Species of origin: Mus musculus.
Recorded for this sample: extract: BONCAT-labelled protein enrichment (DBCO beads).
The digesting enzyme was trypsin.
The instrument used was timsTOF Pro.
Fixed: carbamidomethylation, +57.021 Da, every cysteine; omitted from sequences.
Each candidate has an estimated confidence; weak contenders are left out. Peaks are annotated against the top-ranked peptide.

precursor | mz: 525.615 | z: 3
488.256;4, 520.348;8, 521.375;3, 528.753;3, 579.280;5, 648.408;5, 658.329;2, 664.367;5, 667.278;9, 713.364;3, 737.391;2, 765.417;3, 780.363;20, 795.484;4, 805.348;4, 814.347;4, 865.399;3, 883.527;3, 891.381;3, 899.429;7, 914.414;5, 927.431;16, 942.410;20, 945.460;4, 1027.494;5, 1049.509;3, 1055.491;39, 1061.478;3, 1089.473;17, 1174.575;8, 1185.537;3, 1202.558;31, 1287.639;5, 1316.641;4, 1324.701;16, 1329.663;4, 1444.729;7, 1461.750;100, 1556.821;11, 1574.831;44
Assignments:
520.348 → y4+
648.408 → y5+
795.484 → y6+
1324.701 → y10+
1461.750 → y11+
780.363 → b6+
927.431 → b7+
1055.491 → b8+
1202.558 → b9+
658.329 → b10++
1444.729 → y11-NH3+
1185.537 → b9-NH3+
1027.494 → a8+
1574.831 → p+
Suggested sequence: IHREEDFQFILK
Probability: 99%
Next best: none
Mods: none; Intensity explained: 68%; Cleavages seen: 7 of 11; From protein: Protein HID1 (Hid1, Q8R1F6); Species: Mus musculus; Measured neutral mass: 1573.823 Da; Order not shown by the fragments: R3-D6, L11-K12